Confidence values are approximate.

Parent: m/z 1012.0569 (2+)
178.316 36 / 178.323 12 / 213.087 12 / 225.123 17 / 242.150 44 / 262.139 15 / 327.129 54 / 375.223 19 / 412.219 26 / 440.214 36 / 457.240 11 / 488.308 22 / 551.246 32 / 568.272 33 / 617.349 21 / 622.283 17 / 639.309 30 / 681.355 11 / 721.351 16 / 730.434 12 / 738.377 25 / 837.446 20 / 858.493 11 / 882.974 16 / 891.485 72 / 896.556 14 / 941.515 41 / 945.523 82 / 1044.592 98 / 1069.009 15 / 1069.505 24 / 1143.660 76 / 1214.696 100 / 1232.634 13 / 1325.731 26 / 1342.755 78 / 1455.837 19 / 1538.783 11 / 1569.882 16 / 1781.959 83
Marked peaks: y2 262.14, y3 375.22, y4 488.31, y5 617.35, y6 730.43, y7 858.49, y8 945.52, y9 1044.59, y10 1143.66, y11 1214.70, y12 1342.76, y13 1455.84, y14 1569.88, y16 1781.96, y16++ 891.49, b2 242.15, b5 568.27, b6 681.36, y12-NH3 1325.73, y16-NH3++ 882.97, b2-NH3 225.12, b5-NH3 551.25, int(PD) 213.09, int(PDN) 327.13, int(PDNL) 440.21, int(PDNLQA) 639.31
Proposed peptide: LQPDNLQAVVSQIELLDK
Confidence: 0.99
Mods: none | Formula: C89H151N23O30 | Bond coverage: 14 of 17 | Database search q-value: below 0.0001 | Order not shown by the fragments: L1-Q2, P3-D4, D17-K18

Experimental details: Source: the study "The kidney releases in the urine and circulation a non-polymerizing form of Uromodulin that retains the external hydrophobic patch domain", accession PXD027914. The proteins underwent trypsin digestion. The peptide ions were fragmented by HCD.